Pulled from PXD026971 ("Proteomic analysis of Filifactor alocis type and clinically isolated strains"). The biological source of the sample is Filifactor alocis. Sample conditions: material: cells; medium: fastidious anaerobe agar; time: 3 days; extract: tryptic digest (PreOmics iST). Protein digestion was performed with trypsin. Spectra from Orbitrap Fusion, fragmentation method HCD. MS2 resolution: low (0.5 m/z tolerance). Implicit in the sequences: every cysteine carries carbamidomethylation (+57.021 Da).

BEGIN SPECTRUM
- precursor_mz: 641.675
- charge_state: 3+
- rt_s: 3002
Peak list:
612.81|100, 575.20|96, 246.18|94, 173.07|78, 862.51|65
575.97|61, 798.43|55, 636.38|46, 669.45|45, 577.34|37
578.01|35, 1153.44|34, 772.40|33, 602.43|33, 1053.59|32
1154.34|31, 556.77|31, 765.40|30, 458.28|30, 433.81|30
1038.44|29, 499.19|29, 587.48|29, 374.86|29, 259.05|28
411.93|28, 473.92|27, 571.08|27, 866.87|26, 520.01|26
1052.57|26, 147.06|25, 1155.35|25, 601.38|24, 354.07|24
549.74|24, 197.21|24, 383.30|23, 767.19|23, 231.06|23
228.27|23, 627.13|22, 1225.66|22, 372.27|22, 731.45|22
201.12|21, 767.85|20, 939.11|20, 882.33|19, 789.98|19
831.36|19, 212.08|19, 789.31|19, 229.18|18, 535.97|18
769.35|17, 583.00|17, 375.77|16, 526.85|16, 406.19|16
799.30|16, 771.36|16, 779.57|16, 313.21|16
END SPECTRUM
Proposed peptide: SLKEELANGDTYKVEVK, probability 99%
Formula: C84H139N21O30
Matched intensity: 33%
Bonds covered: 9 of 16
From protein: Copper amine oxidase domain protein (HMPREF0389_01225, D6GSY8)
Taxon: Filifactor alocis
Interpreted peaks: y1 147.06 | y2 246.18 | y5 602.43 | y6 765.40 | y6^2 383.30 | y7^2 433.81 | y9 1038.44 | y9^2 520.01 | y15^3 575.20 | b2 201.12 | b4 458.28 | b7 771.36 | y2-18 228.27 | a2 173.07 | y11^2 or y16^3 612.81